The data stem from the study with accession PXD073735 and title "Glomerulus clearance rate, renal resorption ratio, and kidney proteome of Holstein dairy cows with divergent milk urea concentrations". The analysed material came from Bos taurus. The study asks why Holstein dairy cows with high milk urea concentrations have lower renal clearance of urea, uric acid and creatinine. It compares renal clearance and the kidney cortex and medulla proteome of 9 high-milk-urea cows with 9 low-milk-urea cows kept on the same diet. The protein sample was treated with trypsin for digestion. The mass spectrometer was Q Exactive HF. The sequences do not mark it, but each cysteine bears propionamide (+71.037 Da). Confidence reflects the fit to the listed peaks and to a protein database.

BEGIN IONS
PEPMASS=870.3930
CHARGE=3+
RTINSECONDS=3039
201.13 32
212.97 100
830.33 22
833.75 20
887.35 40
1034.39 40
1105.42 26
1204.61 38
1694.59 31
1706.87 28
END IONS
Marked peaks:
ion	m/z
y6	830.33
y7	887.35
y8	1034.39
y9	1105.42
b2	201.13
b10	1204.61
Assignment: TVYLVHNFTESGGVAM[Oxidation]GM[Dioxidation]YNQDK (prob. 30%) or something unlisted (prob. 70%)
Precursor neutral mass: 2608.157 Da